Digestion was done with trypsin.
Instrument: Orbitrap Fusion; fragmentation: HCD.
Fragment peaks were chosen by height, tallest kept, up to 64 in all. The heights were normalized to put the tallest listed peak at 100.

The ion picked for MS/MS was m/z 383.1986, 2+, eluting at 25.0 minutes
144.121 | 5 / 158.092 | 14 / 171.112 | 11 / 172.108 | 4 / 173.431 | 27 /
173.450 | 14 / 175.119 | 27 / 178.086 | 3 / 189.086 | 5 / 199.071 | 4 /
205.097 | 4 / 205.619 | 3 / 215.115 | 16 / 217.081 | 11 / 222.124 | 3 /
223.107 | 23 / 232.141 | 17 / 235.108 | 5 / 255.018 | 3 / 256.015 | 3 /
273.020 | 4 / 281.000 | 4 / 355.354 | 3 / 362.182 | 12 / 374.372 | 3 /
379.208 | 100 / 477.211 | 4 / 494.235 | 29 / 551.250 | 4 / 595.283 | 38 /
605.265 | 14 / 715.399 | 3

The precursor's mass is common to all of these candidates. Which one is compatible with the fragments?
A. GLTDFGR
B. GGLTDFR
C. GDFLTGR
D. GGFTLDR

Answer: A
b and y ions matched in the spectrum: 6 for A, 1 for B, 2 for C and 1 for D.

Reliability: high
Peak identities: 379.21 y3; 595.28 y5; 494.24 y4; 175.12 y1; 232.14 y2; 215.12 y2-NH3; 158.09 y1-NH3; 362.18 y3-NH3; 217.08 internal-TD; 171.11 b2; 189.09 internal-TD-CO; 205.10 internal-FG; 477.21 y4-NH3; 199.07 internal-TD-H2O